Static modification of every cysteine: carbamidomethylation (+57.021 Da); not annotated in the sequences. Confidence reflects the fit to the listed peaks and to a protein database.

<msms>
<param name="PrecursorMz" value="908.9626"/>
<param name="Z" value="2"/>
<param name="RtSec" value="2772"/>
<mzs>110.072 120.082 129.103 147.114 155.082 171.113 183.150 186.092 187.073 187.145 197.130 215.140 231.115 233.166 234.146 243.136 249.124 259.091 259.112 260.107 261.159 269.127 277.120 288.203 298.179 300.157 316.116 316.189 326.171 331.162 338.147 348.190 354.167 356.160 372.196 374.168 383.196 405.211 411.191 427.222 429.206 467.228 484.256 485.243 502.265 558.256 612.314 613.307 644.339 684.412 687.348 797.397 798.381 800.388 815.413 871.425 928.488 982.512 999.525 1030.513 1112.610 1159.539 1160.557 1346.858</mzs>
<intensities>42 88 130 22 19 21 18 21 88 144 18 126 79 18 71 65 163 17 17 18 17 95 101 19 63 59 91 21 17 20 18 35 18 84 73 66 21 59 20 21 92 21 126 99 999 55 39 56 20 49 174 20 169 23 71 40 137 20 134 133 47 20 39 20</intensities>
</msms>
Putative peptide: EFLGEELALQGQPGNSK
Reliability: very strong
Next best: none close
Modifications: none; Elemental formula: C79H125N21O28; Backbone bonds with an ion: 11 of 16; Protein: Zinc finger and BTB domain-containing protein 39 (ZBTB39, O15060); Position in protein: 588-604
Peak annotations: y1 147.114, y2 234.146, y3 348.190, y4 405.211, y5 502.265, y7 687.348, y8 815.413, y9 928.488, y10 999.525, y11 1112.610, b2 277.120, y1-H2O 129.103, y3-NH3 331.162, y5-H2O 484.256, y5-NH3 485.243, y6-H2O 612.314, y8-H2O 797.397, y8-NH3 798.381, b2-H2O 259.112, b3-H2O 372.196, b5-H2O 558.256, b7-H2O 800.388, b8-H2O 871.425, a2 249.124, int. PG 155.082, int. LG 171.113, int. GE 187.073, int. EL-CO 215.140, int. EL 243.136, int. EE 259.091, int. PGN 269.127, int. LGE 300.157, int. GEE 316.116, int. PGNS 356.160, immonium F 120.082

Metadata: Source species: Homo sapiens. These are HCD spectra.